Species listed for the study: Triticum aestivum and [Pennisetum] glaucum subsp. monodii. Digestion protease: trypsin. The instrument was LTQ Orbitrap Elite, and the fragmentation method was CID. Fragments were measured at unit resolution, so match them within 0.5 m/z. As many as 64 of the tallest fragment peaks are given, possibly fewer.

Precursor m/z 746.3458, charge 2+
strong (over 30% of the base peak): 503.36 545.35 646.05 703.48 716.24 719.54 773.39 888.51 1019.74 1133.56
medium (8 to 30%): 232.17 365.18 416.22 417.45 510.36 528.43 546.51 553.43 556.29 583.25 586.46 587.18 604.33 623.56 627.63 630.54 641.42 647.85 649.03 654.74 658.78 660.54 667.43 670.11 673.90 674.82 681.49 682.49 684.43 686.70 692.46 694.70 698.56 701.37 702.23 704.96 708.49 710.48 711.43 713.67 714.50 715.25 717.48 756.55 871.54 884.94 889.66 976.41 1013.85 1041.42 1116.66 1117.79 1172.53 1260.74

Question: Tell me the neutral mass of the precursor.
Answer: 1490.677 Da, the result of (m/z minus 1.00728) times 2.

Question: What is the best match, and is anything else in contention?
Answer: SAAENMDGK(carb)ELAGR
Match probability: 0.90
Could also be: none close

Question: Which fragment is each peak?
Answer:
- 232.17: y2
- 416.22: y4
- 510.36: y9^2
- 545.35: y5
- 546.51: y5+i
- 587.18: b6-NH3
- 604.33: b6
- 667.43: y12^2
- 701.37: b7-H2O
- 702.23: b7-NH3
- 716.24: y6
- 719.54: b7
- 773.39: y7
- 888.51: y8
- 889.66: y8+i
- 1019.74: y9
- 1133.56: y10
- 1172.53: b11-NH3
- 1260.74: b12

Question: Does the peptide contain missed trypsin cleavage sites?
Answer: No missed sites.

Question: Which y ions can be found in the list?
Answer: y2, y4, y5, y6, y7, y8, y9, y10 and y12.

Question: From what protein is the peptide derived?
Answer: RRM domain-containing protein (CFC21_049381, A0A9R1G1R9, Triticum aestivum), residues 100 to 113; number of other genes with the same peptide: 1.